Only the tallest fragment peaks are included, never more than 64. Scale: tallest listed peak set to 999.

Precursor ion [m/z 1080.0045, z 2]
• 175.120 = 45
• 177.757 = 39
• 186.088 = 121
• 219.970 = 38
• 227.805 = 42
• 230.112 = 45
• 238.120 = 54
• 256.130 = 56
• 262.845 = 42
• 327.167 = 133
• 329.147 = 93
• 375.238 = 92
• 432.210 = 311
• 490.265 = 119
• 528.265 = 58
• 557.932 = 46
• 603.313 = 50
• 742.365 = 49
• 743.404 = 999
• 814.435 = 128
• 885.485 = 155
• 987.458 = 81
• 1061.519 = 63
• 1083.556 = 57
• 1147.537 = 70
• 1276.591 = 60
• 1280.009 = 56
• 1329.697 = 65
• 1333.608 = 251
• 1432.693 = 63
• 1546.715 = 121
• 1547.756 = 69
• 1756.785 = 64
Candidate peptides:
- GQVGGDVNVE(cam)M(ox)DAAPGVDLSR: likely
- GQVGGDVNVEM(ox)D(cam)AAPGVDLSR: long shot
The doubt is over which residue is modified.
Measured neutral mass: 2157.994 Da
Peak assignments (best match): 175.120: y1 | 186.088: b2 | 329.147: internal-DVN | 375.238: y3 | 490.265: y4 | 743.404: y7 | 814.435: y8 | 885.485: y9 | 987.458: y19++ | 1147.537: y11 | 1333.608: y12 | 1432.693: y13 | 1546.715: y14

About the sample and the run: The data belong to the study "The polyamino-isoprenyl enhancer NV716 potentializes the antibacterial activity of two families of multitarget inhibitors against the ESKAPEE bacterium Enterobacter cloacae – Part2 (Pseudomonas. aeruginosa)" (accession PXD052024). The specimen is from Pseudomonas aeruginosa BWHPSA046. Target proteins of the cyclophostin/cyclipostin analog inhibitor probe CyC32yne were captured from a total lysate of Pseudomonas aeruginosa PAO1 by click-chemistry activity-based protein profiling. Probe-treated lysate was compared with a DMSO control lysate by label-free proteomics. Experimental condition: strain: PAO1; material: total cell lysate; extract: streptavidin enrichment of desthiobiotin-clicked proteins. Protease for the digest: trypsin. The instrument used was Q Exactive Plus. Processing: isotope clusters collapsed and converted to charge 1; other peaks left as measured.